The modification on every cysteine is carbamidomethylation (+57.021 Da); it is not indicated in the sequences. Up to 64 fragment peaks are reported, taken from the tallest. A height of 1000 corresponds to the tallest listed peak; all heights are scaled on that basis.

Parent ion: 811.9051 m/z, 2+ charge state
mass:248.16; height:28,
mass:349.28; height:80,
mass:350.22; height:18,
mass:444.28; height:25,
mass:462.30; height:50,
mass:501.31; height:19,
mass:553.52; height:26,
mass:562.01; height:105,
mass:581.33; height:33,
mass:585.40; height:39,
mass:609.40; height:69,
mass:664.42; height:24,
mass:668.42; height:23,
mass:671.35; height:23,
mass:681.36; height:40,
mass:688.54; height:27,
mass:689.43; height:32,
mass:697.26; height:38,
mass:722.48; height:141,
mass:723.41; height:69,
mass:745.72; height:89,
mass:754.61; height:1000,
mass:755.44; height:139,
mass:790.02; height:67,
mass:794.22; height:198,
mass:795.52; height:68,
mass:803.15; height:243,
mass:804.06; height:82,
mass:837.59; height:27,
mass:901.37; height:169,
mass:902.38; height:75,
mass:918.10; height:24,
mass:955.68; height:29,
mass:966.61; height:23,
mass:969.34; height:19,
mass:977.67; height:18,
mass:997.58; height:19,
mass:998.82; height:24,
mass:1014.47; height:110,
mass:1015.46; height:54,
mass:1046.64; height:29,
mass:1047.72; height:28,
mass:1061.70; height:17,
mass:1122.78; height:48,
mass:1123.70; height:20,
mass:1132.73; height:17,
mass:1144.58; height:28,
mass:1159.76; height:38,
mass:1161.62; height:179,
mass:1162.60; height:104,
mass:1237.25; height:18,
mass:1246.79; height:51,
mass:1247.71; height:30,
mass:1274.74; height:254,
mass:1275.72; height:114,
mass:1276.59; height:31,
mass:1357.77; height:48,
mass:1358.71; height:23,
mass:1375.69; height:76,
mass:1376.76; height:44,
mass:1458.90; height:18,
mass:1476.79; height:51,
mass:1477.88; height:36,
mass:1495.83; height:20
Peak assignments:
ion	m/z
y2	248.16
y3	349.28
y3 M+1	350.22
y4-H2O	444.28
y4	462.30
b5	501.31
y9^2	562.01
b10^2	581.33
y5	609.40
y6	722.48
y6 M+1	723.41
y13-H2O^2	745.72
y13^2	754.61
p-H2O^2	803.15
y7	837.59
b8	901.37
b8 M+1	902.38
y8	966.61
b9	1014.47
b9 M+1	1015.46
y9	1122.78
y9 M+1	1123.70
b10-NH3	1144.58
b10	1161.62
b10 M+1	1162.60
b11	1274.74
b11 M+1	1275.72
b12-H2O	1357.77
b12	1375.69
b13	1476.79
b13 M+1	1477.88
Call: DNGVDREDLFITTK
Confidence in the match: 99%
Mods: none
Chemical formula: C69H111N19O26
Precursor error: +0.5 ppm
Explained intensity: 72%
Neutral mass: 1621.796 Da

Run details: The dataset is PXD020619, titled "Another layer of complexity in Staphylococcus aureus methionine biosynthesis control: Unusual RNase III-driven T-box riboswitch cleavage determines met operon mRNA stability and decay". Sample origin: Staphylococcus aureus subsp. aureus str. Newman. Conditions of this sample: strain: Newman; material: cells; medium: chemically defined medium without methionine; treatment: methionine addition after methionine deprivation; dose: 10 mM methionine. Proteins were subjected to digestion with trypsin. The fragment scans are low resolution (about ±0.5 m/z).